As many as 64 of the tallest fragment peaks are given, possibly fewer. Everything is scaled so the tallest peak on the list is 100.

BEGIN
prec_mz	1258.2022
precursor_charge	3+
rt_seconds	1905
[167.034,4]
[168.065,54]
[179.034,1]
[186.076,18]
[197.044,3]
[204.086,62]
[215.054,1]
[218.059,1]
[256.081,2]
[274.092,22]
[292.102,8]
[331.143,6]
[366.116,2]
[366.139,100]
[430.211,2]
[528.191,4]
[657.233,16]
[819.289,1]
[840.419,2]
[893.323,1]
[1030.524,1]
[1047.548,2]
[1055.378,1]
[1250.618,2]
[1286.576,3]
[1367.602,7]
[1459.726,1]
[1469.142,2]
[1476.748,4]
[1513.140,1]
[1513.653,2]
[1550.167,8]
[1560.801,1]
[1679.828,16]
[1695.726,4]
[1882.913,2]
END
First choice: C[Carbamidomethyl]GLVPVLAENYNK plus an N-glycan near 2296 Da; its composition is open
Estimated confidence: 0.90
Observed mass: 3771.585 Da
Peak annotations:
HexHexNAc oxonium 366.139
HexNAc oxonium 204.086
HexNAc-2H2O oxonium 168.065
HexNAc-H2O oxonium 186.076
Y1 1679.828
b3 331.143
Hex2HexNAc oxonium 528.191
Y0 1476.748
y9 1047.548
b4 430.211
Y2 1882.913
Y1++ 840.419
y9-NH3 1030.524
b2 218.059

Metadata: Sample conditions: material: plasma. Digested with trypsin. Fragment ions were generated by HCD.